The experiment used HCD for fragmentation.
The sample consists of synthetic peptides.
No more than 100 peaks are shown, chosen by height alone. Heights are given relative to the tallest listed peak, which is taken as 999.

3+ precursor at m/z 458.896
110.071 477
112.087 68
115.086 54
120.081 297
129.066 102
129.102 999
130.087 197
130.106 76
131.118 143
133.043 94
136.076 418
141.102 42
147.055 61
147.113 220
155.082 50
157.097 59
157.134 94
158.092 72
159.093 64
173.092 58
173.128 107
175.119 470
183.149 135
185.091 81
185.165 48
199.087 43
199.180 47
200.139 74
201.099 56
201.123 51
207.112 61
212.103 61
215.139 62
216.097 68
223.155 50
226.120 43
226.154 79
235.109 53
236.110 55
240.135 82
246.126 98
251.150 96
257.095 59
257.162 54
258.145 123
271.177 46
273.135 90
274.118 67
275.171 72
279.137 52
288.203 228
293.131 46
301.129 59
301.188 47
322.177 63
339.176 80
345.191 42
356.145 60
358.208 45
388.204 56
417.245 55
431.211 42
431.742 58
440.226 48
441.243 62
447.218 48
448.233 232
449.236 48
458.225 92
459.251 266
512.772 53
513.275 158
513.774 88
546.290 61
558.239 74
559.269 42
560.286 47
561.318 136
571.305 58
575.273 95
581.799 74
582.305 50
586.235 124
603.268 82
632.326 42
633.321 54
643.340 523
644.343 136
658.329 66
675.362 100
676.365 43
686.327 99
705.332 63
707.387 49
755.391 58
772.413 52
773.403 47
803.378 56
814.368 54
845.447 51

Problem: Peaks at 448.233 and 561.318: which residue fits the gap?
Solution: The gap equals 113.085 and corresponds to leucine or isoleucine (L/I), which has a residue mass of 113.084.

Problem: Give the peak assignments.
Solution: 175.119 = y1, 288.203 = y2, 448.233 = y3, 561.318 = y4, 675.362 = y5, 772.413 = y6, 603.268 = b5, 814.368 = b7, 158.092 = y1-NH3, 271.177 = y2-NH3, 431.211 = y3-NH3, 658.329 = y5-NH3, 755.391 = y6-NH3, 339.176 = b3-NH3, 586.235 = b5-NH3, 293.131 = b5-H2O++, 575.273 = a5, 112.087 = immonium R-NH3, 133.043 = immonium C(cam), 449.236 = y3 isotope, 676.365 = y5 isotope

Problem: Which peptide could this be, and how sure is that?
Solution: QARC[+57.0215]SPNIC[+57.0215]LR
ID confidence: 0.99
Other possibilities: none found

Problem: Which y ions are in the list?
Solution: y1, y2, y3, y4, y5 and y6.

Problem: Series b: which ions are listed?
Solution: b5 and b7.